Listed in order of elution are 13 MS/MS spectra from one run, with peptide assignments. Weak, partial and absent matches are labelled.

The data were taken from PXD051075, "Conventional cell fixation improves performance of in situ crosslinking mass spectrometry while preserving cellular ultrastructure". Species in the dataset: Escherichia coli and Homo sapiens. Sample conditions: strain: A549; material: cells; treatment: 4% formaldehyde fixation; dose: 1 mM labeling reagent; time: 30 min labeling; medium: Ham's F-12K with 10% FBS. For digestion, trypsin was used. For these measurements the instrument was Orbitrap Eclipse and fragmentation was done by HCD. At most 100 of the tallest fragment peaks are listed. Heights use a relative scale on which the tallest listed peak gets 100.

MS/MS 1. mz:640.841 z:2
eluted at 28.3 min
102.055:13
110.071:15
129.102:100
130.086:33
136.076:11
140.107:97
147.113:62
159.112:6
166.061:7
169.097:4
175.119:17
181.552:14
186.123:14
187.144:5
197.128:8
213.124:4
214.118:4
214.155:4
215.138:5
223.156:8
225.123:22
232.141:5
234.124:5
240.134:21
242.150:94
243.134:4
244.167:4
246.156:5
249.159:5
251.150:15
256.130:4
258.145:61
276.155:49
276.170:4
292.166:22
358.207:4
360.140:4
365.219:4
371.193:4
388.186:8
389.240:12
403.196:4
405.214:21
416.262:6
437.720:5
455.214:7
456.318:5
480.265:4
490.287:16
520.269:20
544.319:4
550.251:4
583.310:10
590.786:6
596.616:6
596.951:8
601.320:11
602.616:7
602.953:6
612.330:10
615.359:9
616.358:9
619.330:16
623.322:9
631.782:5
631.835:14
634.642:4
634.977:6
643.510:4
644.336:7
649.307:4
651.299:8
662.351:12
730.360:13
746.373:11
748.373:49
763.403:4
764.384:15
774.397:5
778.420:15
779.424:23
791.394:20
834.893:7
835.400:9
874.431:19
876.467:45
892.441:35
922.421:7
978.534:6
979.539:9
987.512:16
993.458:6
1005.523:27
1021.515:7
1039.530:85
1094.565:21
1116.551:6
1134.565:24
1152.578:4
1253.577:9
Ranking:
  GK[Propionyl]YKEETIEK (confidence 0.90)
Fragment matches: 147.11 (y1) | 276.16 (y2) | 389.24 (y3) | 490.29 (y4) | 619.33 (y5) | 748.37 (y6) | 876.47 (y7) | 1039.53 (y8) | 520.27 (y8^2) | 612.33 (y9^2) | 242.15 (b2) | 405.21 (b3) | 662.35 (b5) | 791.39 (b6) | 892.44 (b7) | 1005.52 (b8) | 1134.57 (b9) | 129.10 (y1-18) | 130.09 (y1-17) | 258.15 (y2-18) | 601.32 (y5-18) | 730.36 (y6-18) | 1021.52 (y8-18) | 225.12 (b2-17) | 388.19 (b3-17) | 644.34 (b5-18) | 874.43 (b7-18) | 437.72 (b7-18^2) | 987.51 (b8-18) | 1116.55 (b9-18) | 214.16 (a2) | 763.40 (a6) | 631.84 (precursor-18^2) | 187.14 (int TI-28) | 197.13 (int TI-18) | 215.14 (int TI) | 243.13 (int IE) | 292.17 (int YK) | 360.14 (int EET) | 550.25 (int YKEE) | 102.06 (E immonium) | 136.08 (Y immonium)

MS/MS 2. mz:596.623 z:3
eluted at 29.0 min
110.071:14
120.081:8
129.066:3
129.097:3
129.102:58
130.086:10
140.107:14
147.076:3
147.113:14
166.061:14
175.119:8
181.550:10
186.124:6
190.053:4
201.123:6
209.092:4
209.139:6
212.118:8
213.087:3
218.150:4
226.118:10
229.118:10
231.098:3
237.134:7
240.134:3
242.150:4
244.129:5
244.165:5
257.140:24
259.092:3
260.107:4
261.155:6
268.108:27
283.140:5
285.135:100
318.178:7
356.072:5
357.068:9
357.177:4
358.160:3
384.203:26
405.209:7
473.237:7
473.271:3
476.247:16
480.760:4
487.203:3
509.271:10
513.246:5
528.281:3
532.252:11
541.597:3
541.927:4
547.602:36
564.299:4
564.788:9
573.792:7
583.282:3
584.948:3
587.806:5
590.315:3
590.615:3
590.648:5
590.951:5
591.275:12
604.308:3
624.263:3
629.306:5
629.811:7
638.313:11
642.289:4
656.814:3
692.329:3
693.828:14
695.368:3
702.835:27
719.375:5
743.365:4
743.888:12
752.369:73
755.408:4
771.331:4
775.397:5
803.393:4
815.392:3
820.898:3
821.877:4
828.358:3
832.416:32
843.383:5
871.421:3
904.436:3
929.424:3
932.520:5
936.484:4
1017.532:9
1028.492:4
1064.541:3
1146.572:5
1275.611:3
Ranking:
  FHVEEEGKGK[Propionyl]DASGNK (confidence 0.90)
Fragment matches: 147.11 (y1) | 261.16 (y2) | 318.18 (y3) | 405.21 (y4) | 476.25 (y5) | 591.28 (y6) | 775.40 (y7) | 832.42 (y8) | 480.76 (y9^2) | 1017.53 (y10) | 509.27 (y10^2) | 1146.57 (y11) | 573.79 (y11^2) | 1275.61 (y12) | 638.31 (y12^2) | 702.84 (y13^2) | 752.37 (y14^2) | 820.90 (y15^2) | 547.60 (y15^3) | 285.14 (b2) | 384.20 (b3) | 513.25 (b4) | 642.29 (b5) | 771.33 (b6) | 828.36 (b7) | 656.81 (b11^2) | 692.33 (b12^2) | 129.10 (y1-18) | 130.09 (y1-17) | 244.13 (y2-17) | 815.39 (y8-17) | 564.79 (y11-18^2) | 629.31 (y12-18^2) | 693.83 (y13-18^2) | 743.37 (y14-18^2) | 257.14 (a2) | 590.62 (precursor-18^3) | 590.95 (precursor-17^3) | 186.12 (int GK) | 201.12 (int VE-28) | 209.14 (int HV-28) | 229.12 (int VE) | 231.10 (int EE-28) | 237.13 (int HV) | 242.15 (int GK[Propionyl]) | 259.09 (int EE) | 357.18 (int GK[Propionyl]D) | 358.16 (int VEE) | 487.20 (int VEEE) | 110.07 (H immonium) | 120.08 (F immonium) | 629.81 (y12-18^2 13C)

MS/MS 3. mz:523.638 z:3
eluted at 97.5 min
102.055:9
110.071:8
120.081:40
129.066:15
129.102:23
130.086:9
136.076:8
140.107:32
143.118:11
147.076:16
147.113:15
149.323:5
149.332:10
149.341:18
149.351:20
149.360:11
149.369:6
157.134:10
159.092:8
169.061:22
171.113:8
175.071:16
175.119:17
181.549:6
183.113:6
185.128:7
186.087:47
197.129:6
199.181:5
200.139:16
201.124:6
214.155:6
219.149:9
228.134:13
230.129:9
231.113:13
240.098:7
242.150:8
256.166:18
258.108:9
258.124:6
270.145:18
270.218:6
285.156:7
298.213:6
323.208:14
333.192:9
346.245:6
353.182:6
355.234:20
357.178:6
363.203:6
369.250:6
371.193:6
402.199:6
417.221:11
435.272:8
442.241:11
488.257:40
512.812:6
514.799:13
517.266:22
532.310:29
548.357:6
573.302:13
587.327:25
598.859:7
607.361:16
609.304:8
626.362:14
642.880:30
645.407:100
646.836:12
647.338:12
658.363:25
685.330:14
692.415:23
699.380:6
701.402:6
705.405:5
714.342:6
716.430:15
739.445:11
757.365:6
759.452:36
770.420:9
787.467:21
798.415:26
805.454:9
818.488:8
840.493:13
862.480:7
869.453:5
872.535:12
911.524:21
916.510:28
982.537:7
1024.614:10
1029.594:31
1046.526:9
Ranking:
  GQVAK[Propionyl]LEAALGEAKK (confidence 0.90)
Fragment matches: 147.11 (y1) | 346.25 (y3) | 532.31 (y5) | 716.43 (y7) | 787.47 (y8) | 916.51 (y9) | 1029.59 (y10) | 607.36 (y11^2) | 642.88 (y12^2) | 692.42 (y13^2) | 186.09 (b2) | 285.16 (b3) | 129.10 (y1-18) | 130.09 (y1-17) | 169.06 (b2-17) | 240.10 (int GEA-18) | 242.15 (int ALG) | 256.17 (int AAL) | 258.11 (int GEA) | 355.23 (int VAK[Propionyl]) | 369.25 (int AK[Propionyl]L) | 371.19 (int ALGE) | 102.06 (E immonium)

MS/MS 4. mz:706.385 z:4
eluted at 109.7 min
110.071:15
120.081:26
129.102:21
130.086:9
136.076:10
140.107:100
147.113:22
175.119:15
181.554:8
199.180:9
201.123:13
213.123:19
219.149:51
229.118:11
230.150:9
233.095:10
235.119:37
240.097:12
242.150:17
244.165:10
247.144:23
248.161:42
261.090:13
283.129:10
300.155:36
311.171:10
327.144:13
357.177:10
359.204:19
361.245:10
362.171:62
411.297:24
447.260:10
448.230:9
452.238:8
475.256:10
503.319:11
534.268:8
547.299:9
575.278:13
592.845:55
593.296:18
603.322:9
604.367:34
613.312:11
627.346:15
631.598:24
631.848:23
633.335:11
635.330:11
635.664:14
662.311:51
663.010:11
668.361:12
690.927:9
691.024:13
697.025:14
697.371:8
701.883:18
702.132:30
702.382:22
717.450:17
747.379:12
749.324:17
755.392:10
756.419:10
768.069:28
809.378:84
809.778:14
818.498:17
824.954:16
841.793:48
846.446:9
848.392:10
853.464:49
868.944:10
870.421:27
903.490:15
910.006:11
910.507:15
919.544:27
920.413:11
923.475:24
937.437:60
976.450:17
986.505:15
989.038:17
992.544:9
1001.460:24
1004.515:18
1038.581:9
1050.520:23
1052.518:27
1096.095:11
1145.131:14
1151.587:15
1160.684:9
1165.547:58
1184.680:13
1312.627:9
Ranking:
  DK[Propionyl]PHVNVGTIGHVDHGK[Propionyl]TTLTAAITK (confidence 0.90)
Fragment matches: 147.11 (y1) | 248.16 (y2) | 361.25 (y3) | 503.32 (y5) | 604.37 (y6) | 717.45 (y7) | 818.50 (y8) | 919.54 (y9) | 1160.68 (y11) | 756.42 (y14^2) | 824.95 (y15^2) | 853.46 (y16^2) | 910.01 (y17^2) | 989.04 (y19^2) | 1038.58 (y20^2) | 1145.13 (y22^2) | 841.79 (y24^3) | 631.60 (y24^4) | 300.16 (b2) | 534.27 (b4) | 633.34 (b5) | 747.38 (b6) | 846.45 (b7) | 452.24 (b8^2) | 1004.52 (b9) | 635.33 (b17^3) | 129.10 (y1-18) | 130.09 (y1-17) | 230.15 (y2-18) | 283.13 (b2-17) | 986.51 (b9-18) | 697.37 (b13-17^2) | 701.88 (precursor-18^4) | 702.13 (precursor-17^4) | 448.23 (int PHVN) | 547.30 (int PHVNV) | 110.07 (H immonium) | 631.85 (y24^4 13C) | 635.66 (b17^3 13C) | 702.38 (precursor-17^4 13C) | 910.51 (y17^2 13C)

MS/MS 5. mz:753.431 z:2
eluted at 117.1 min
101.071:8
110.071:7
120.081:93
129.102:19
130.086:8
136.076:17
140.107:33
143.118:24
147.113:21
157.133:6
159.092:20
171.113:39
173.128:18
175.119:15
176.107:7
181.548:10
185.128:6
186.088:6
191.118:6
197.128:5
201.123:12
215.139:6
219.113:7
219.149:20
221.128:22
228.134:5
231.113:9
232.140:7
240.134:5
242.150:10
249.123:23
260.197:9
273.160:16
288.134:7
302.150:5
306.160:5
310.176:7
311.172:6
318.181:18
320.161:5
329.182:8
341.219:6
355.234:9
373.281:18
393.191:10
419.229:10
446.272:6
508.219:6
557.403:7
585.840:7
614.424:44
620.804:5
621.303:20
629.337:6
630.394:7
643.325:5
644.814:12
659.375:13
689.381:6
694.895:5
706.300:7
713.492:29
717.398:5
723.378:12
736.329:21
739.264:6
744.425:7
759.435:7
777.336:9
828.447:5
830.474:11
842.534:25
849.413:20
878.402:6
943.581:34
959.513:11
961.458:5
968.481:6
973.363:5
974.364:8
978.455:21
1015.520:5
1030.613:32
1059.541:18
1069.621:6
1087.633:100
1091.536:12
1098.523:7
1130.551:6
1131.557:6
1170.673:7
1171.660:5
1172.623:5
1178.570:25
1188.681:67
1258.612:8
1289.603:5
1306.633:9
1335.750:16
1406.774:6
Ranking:
  VAFTGSTEVGK[Propionyl]LIK (confidence 0.90)
Fragment matches: 147.11 (y1) | 260.20 (y2) | 373.28 (y3) | 557.40 (y4) | 614.42 (y5) | 713.49 (y6) | 842.53 (y7) | 943.58 (y8) | 1030.61 (y9) | 1087.63 (y10) | 1188.68 (y11) | 1335.75 (y12) | 171.11 (b2) | 318.18 (b3) | 419.23 (b4) | 129.10 (y1-18) | 130.09 (y1-17) | 1069.62 (y10-18) | 1170.67 (y11-18) | 1171.66 (y11-17) | 585.84 (y11-18^2) | 659.38 (y12-18^2) | 694.90 (y13-18^2) | 143.12 (a2) | 744.43 (precursor-18^2) | 191.12 (int AF-28) | 219.11 (int AF) | 221.13 (int FT-28) | 231.11 (int FT-18) | 242.15 (int GK[Propionyl]) | 249.12 (int FT) | 302.15 (int AFT-18) | 320.16 (int AFT) | 341.22 (int VGK[Propionyl]) | 355.23 (int GK[Propionyl]L) | 120.08 (F immonium)

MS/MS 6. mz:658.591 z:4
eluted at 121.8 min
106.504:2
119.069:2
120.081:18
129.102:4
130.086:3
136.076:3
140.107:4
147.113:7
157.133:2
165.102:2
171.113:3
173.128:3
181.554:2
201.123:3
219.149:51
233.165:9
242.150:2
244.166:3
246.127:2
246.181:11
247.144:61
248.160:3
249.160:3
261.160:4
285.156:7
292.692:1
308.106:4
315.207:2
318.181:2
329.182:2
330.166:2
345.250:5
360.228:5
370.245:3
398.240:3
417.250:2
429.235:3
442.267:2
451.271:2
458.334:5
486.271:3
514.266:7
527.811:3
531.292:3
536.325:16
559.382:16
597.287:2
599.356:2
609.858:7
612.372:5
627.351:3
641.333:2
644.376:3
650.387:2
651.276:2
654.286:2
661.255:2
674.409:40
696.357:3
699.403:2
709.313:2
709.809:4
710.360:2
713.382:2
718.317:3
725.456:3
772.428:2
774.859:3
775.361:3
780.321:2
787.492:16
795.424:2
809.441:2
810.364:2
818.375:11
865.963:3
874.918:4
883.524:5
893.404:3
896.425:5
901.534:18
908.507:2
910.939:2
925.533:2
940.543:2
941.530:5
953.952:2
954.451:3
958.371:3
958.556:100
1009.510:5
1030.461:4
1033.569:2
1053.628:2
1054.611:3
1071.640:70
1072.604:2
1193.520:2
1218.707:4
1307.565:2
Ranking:
  K[Propionyl]KDALLSALSIQNYHLEC[Carbamidomethyl]NETK (confidence 0.40)
Fragment matches: 147.11 (y1) | 248.16 (y2) | 246.13 (y4^2) | 651.28 (y5) | 780.32 (y6) | 893.40 (y7) | 1030.46 (y8) | 1193.52 (y9) | 1307.57 (y10) | 654.29 (y10^2) | 718.32 (y11^2) | 774.86 (y12^2) | 818.38 (y13^2) | 874.92 (y14^2) | 953.95 (y16^2) | 612.37 (b5) | 725.46 (b6) | 883.52 (b8) | 442.27 (b8^2) | 129.10 (y1-18) | 130.09 (y1-17) | 709.31 (y11-18^2) | 709.81 (y11-17^2) | 157.13 (a1) | 136.08 (Y immonium) | 775.36 (y12^2 13C) | 954.45 (y16^2 13C)

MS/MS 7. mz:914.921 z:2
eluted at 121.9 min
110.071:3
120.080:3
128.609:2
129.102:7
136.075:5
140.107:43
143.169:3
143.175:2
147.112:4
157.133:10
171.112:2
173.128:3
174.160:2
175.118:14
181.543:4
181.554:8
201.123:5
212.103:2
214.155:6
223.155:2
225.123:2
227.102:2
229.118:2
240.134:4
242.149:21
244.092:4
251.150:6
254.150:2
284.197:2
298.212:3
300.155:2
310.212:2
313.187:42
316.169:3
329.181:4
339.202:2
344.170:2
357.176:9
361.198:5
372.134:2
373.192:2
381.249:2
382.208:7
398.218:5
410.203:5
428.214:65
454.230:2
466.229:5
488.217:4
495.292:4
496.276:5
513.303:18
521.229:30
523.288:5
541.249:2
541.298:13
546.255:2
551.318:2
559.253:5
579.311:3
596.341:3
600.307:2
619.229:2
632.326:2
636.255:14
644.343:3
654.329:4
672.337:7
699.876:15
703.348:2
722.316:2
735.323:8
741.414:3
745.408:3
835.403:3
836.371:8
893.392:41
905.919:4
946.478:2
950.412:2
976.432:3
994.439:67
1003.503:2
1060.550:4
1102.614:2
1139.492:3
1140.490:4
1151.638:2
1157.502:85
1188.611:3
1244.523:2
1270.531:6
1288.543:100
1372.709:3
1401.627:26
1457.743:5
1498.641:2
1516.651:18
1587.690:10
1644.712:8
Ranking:
  K[Propionyl]GADIMYTGTVDC[Carbamidomethyl]WR (confidence 0.90)
Fragment matches: 175.12 (y1) | 361.20 (y2) | 521.23 (y3) | 636.26 (y4) | 735.32 (y5) | 836.37 (y6) | 893.39 (y7) | 994.44 (y8) | 1157.50 (y9) | 1288.54 (y10) | 1401.63 (y11) | 1516.65 (y12) | 1587.69 (y13) | 1644.71 (y14) | 242.15 (b2) | 313.19 (b3) | 428.21 (b4) | 541.30 (b5) | 672.34 (b6) | 835.40 (b7) | 344.17 (y2-17) | 619.23 (y4-17) | 1139.49 (y9-18) | 1270.53 (y10-18) | 1498.64 (y12-18) | 225.12 (b2-17) | 410.20 (b4-18) | 523.29 (b5-18) | 654.33 (b6-18) | 157.13 (a1) | 214.16 (a2) | 513.30 (a5) | 644.34 (a6) | 905.92 (precursor-18^2) | 173.13 (int TV-28) | 201.12 (int TV) | 229.12 (int DI) | 244.09 (int GAD) | 300.16 (int ADI) | 357.18 (int GADI) | 136.08 (Y immonium) | 1140.49 (y9-18 13C)

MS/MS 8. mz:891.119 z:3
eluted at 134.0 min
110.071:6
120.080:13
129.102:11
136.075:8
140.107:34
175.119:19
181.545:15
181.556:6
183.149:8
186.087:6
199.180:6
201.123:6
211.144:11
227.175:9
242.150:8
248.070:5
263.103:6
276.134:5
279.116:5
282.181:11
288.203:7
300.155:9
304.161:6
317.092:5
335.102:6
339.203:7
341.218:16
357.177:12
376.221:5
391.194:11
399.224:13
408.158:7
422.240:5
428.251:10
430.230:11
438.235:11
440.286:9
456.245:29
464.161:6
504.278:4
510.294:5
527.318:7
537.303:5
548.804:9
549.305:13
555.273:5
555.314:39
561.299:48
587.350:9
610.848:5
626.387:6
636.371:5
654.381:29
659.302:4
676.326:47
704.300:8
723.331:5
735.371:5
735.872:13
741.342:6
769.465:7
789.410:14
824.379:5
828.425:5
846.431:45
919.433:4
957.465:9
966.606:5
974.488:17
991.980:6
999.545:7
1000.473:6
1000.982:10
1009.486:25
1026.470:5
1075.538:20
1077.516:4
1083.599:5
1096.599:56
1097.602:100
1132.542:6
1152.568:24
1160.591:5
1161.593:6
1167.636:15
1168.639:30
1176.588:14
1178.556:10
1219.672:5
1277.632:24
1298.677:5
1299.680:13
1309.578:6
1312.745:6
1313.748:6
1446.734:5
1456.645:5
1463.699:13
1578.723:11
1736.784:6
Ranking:
  VDK[Propionyl]GVVPLAGTDGETTTQGLDGLSER (confidence 0.90)
Fragment matches: 175.12 (y1) | 304.16 (y2) | 391.19 (y3) | 504.28 (y4) | 561.30 (y5) | 676.33 (y6) | 789.41 (y7) | 846.43 (y8) | 974.49 (y9) | 1075.54 (y10) | 1176.59 (y11) | 1277.63 (y12) | 1463.70 (y14) | 1578.72 (y15) | 1736.78 (y17) | 1009.49 (y20^2) | 399.22 (b3) | 456.25 (b4) | 555.31 (b5) | 654.38 (b6) | 376.22 (b7^2) | 659.30 (y6-17) | 828.43 (y8-18) | 957.47 (y9-17) | 1000.47 (y20-18^2) | 1000.98 (y20-17^2) | 438.24 (b4-18) | 537.30 (b5-18) | 636.37 (b6-18) | 428.25 (a4) | 527.32 (a5) | 626.39 (a6) | 183.15 (int PL-28) | 186.09 (int QG) | 201.12 (int LS) | 211.14 (int PL) | 242.15 (int K[Propionyl]G) | 282.18 (int PLA) | 300.16 (int DK[Propionyl]) | 339.20 (int PLAG) | 341.22 (int K[Propionyl]GV) | 357.18 (int DK[Propionyl]G) | 440.29 (int K[Propionyl]GVV) | 555.27 (int PLAGTD)

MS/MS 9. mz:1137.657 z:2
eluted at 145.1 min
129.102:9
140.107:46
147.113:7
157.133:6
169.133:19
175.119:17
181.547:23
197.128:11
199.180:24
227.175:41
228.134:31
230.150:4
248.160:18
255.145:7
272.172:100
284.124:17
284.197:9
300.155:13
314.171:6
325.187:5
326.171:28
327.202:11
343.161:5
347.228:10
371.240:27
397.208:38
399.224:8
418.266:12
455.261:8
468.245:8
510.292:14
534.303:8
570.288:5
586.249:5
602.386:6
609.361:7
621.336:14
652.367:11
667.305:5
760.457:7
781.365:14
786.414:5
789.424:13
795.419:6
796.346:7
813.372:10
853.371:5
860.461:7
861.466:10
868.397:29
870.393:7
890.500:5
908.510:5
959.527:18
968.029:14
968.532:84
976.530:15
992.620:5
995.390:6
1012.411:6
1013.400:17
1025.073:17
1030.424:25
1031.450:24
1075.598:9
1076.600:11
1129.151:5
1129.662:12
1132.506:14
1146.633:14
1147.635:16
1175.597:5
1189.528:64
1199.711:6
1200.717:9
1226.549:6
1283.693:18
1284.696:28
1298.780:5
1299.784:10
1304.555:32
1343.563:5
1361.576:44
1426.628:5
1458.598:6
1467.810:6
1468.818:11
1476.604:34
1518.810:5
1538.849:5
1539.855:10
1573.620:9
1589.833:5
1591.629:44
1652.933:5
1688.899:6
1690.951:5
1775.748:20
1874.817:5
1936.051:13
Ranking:
  LLLPGELAK[Propionyl]HAVSEGTK[Propionyl]AVTK (confidence 0.90)
Fragment matches: 147.11 (y1) | 248.16 (y2) | 347.23 (y3) | 418.27 (y4) | 602.39 (y5) | 760.46 (y7) | 976.53 (y9) | 1075.60 (y10) | 1146.63 (y11) | 1283.69 (y12) | 1467.81 (y13) | 1538.85 (y14) | 968.03 (y18^2) | 227.18 (b2) | 1199.71 (b11) | 1298.78 (b12) | 129.10 (y1-18) | 230.15 (y2-18) | 199.18 (a2) | 1129.15 (precursor-17^2) | 1076.60 (y10 13C) | 1129.66 (precursor-17^2 13C) | 1147.64 (y11 13C) | 1200.72 (b11 13C) | 1284.70 (y12 13C)

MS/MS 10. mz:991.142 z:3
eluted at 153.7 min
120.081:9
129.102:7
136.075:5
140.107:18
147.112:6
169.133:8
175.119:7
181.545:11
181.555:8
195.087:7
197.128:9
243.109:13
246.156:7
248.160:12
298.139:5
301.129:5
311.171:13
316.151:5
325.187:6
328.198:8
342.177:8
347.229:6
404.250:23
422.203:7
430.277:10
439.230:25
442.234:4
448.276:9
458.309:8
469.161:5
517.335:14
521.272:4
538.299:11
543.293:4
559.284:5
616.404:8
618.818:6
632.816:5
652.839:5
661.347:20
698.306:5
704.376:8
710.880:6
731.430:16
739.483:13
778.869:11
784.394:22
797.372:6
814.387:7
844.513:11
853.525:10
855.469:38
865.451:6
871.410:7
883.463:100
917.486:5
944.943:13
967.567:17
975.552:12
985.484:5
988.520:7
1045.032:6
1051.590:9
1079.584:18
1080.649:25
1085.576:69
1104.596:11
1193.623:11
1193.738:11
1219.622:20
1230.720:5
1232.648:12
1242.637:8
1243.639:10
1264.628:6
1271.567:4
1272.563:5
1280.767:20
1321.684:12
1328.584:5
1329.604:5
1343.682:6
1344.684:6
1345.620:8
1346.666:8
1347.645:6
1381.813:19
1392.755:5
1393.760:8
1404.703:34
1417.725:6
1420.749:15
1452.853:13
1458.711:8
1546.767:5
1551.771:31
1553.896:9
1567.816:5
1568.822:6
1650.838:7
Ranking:
  HYGPGWVSMANAGK[Propionyl]DTN[Deamidated]GSQFFITTVK isolated at M+1 (confidence 0.35)
Fragment matches: 147.11 (y1) | 347.23 (y3) | 448.28 (y4) | 1242.64 (y11) | 1343.68 (y12) | 1458.71 (y13) | 301.13 (b2) | 698.31 (b6) | 797.37 (b7) | 1271.57 (b12) | 1328.58 (b13) | 129.10 (y1-18) | 120.08 (F immonium) | 136.08 (Y immonium) | 1243.64 (y11 13C) | 1272.56 (b12 13C) | 1344.68 (y12 13C)

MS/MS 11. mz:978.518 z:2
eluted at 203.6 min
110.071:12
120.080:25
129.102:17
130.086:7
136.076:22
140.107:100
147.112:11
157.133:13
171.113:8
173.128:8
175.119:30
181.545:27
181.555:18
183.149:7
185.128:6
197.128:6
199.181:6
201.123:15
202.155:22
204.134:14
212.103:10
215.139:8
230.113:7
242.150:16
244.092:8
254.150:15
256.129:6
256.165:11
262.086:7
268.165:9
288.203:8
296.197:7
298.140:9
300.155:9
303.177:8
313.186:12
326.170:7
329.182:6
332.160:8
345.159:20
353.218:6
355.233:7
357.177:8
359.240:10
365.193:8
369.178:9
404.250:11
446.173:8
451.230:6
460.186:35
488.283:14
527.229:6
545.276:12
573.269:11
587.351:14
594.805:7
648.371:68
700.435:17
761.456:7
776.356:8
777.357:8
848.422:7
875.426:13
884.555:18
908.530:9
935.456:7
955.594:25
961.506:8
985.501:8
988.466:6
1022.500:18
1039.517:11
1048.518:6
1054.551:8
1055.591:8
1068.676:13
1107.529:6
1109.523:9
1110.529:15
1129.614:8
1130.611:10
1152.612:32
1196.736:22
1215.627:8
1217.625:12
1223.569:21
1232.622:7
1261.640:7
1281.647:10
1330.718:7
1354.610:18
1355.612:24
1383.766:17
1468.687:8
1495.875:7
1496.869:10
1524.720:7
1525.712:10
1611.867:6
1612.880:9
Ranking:
  K[Propionyl]C[Carbamidomethyl]DISLQFFLPFSLGK (confidence 0.90)
Fragment matches: 147.11 (y1) | 204.13 (y2) | 404.25 (y4) | 648.37 (y6) | 761.46 (y7) | 908.53 (y8) | 1055.59 (y9) | 1383.77 (y12) | 1611.87 (y14) | 345.16 (b2) | 460.19 (b3) | 573.27 (b4) | 1048.52 (b8) | 129.10 (y1-18) | 130.09 (y1-17) | 157.13 (a1) | 545.28 (a4) | 329.18 (int SLQ) | 332.16 (int PFS) | 120.08 (F immonium) | 1612.88 (y14 13C)

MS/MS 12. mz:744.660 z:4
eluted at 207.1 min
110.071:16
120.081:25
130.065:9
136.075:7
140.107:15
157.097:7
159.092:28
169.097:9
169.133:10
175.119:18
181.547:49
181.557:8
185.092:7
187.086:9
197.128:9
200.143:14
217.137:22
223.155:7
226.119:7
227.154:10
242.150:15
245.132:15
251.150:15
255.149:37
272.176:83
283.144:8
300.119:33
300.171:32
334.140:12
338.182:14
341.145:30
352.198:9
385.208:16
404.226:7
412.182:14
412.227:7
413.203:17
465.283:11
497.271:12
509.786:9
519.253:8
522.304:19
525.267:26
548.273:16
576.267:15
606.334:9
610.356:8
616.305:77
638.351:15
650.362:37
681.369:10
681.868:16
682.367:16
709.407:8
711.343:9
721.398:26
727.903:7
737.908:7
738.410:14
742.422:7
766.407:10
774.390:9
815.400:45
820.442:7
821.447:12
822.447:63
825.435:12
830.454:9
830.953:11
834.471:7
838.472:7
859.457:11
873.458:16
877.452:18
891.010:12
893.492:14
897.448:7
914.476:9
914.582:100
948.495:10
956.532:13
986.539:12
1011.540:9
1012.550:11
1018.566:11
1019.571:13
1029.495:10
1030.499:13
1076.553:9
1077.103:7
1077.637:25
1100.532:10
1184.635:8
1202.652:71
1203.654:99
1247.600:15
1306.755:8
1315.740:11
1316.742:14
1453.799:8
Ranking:
  WLPAGDALLQMITIHLPSPVTAQK[Propionyl]YR (confidence 0.40)
Fragment matches: 175.12 (y1) | 338.18 (y2) | 522.30 (y3) | 650.36 (y4) | 721.40 (y5) | 822.45 (y6) | 1018.57 (y8) | 509.79 (y8^2) | 1202.65 (y10) | 1315.74 (y11) | 300.17 (b2) | 711.34 (b7) | 830.95 (b15^2) | 1184.64 (y10-18) | 1011.54 (y17-17^2) | 272.18 (a2) | 226.12 (int PAG) | 341.15 (int PAGD) | 352.20 (int TIH) | 385.21 (int SPVT) | 412.18 (int PAGDA) | 465.28 (int ITIH) | 497.27 (int PVTAQ) | 525.27 (int PAGDAL) | 110.07 (H immonium) | 136.08 (Y immonium) | 159.09 (W immonium) | 1019.57 (y8 13C) | 1203.65 (y10 13C) | 1316.74 (y11 13C)

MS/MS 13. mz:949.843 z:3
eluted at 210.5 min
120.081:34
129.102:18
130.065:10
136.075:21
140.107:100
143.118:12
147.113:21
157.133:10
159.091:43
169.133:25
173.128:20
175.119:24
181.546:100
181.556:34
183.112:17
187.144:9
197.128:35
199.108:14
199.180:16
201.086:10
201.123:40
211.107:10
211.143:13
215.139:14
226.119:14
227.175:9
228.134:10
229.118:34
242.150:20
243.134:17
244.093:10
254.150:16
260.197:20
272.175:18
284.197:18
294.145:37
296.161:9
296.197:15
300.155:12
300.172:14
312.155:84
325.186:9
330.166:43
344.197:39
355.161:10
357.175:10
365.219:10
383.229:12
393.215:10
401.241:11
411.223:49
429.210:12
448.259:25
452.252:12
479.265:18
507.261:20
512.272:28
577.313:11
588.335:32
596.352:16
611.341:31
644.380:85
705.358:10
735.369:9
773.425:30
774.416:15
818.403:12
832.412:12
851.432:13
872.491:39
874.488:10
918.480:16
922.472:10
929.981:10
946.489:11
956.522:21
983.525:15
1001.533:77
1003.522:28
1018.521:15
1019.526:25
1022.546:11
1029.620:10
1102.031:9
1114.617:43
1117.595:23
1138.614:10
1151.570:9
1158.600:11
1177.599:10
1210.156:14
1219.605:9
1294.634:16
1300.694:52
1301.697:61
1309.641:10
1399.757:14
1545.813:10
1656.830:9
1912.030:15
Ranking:
  EVTVPVFYPTEK[Propionyl]VWLEVEPVGMLK isolated at M+2 (confidence 0.90)
Fragment matches: 147.11 (y1) | 260.20 (y2) | 448.26 (y4) | 644.38 (y6) | 773.43 (y7) | 872.49 (y8) | 1001.53 (y9) | 1114.62 (y10) | 1300.69 (y11) | 1399.76 (y12) | 229.12 (b2) | 330.17 (b3) | 1545.81 (b13) | 129.10 (y1-18) | 983.53 (y9-18) | 211.11 (b2-18) | 312.16 (b3-18) | 411.22 (b4-18) | 201.12 (a2) | 254.15 (int PVG) | 296.20 (int VPV) | 344.20 (int PVF) | 429.21 (int WLE) | 507.26 (int PVFY) | 512.27 (int PTEK[Propionyl]) | 611.34 (int PTEK[Propionyl]V) | 705.36 (int PVFYPT) | 120.08 (F immonium) | 136.08 (Y immonium) | 159.09 (W immonium) | 1301.70 (y11 13C)